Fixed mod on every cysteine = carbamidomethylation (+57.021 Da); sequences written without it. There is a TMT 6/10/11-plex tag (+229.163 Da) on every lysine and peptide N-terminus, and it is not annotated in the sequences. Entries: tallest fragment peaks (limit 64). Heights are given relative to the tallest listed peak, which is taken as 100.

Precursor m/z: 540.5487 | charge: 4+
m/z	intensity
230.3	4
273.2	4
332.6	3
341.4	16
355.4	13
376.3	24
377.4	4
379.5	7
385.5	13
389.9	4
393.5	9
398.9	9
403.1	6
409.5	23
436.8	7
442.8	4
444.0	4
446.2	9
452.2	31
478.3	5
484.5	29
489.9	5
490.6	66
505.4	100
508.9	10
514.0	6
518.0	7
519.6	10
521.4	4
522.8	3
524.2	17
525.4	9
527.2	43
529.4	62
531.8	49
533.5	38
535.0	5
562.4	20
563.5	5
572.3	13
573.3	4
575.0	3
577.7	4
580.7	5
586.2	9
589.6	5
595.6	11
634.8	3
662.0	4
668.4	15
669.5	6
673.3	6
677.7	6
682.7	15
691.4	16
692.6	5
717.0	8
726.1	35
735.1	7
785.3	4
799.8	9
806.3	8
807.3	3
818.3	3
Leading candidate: VQDHSKAEDEWK (98%)
Monoisotopic mass: 2158.1627 Da; Precursor mass error: +1.4 ppm; Explained intensity: 43%; From protein: Nuclear mitotic apparatus protein 1 (NUMA1, Q14980); Position in protein: 1199-1210; Order not fixed by the main ion series: V1-D3, A7-E8
Identified fragments: 376.3 y1; 562.4 y2; 691.4 y3; 806.3 y4; 682.7 y7^2; 726.1 y8^2; 572.3 b3; 355.4 b4^2; 398.9 b5^2; 385.5 b6^3; 452.2 b8^3; 490.6 b9^3; 799.8 b10^2; 533.5 b10^3; 595.6 b11^3; 668.4 b8-18^2; 484.5 y8^3 or b9-18^3; 377.4 y1 iso1; 563.5 y2 iso1; 573.3 b3 iso1; 807.3 y4 iso1

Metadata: Organism: Homo sapiens. Sample conditions: run type: fraction series; material: hiPSC-derived pancreatic endocrine cells and adult pancreatic islets (mixed in TMT pool); extract: basic pH reversed-phase peptide fraction. The peptides come from proteins digested with trypsin. These are CID spectra acquired on Orbitrap Fusion. The fragment scans are low resolution (about ±0.5 m/z).